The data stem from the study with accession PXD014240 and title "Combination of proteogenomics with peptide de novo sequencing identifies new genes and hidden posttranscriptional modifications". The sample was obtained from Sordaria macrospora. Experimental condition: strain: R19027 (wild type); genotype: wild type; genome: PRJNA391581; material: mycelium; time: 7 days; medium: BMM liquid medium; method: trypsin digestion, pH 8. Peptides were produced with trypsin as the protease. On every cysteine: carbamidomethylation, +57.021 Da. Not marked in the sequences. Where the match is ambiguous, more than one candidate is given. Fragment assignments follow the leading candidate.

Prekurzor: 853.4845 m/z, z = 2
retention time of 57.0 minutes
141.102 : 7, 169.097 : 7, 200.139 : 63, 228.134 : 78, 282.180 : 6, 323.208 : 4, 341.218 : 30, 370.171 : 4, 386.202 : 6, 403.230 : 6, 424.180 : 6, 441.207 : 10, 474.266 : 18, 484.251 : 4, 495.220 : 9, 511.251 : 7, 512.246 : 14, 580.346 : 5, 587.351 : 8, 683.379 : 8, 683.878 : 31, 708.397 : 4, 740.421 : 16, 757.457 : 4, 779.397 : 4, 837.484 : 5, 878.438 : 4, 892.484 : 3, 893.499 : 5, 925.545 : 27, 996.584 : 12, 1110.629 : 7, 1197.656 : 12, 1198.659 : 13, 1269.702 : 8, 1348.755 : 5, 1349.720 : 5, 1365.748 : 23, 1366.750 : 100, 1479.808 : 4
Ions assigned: 228.134: b2; 200.139: a2; 341.218: b3; 925.545: y9; 1365.748: y14; 474.266: y4; 512.246: int(PASNAA); 1198.659: y12+i; 996.584: y10; 1197.656: y12; 441.207: int(PASNA); 683.379: y14²⁺; 587.351: y5; 1110.629: y11; 169.097: int(PA); 141.102: int(PA-CO); 403.230: y3; 386.202: y3-NH3; 282.180: int(LPA); 837.484: y8-NH3; 580.346: int(PGLIAQ); 370.171: int(PASN); 323.208: b3-H2O; 757.457: y7
Peptide: NILPASNAAPGLIAQQK
Match confidence: 0.99
Other candidates: -
Mods: none
Formula: C75H128N22O23
Calculated mass: 1704.9523 Da
Precursor mass error: +1.3 ppm
Explained intensity: 63%
Bonds covered: 10 of 16
Order not shown by the fragments: N1-I2, P4-A5, A9-P10, G11-L12, Q15-K17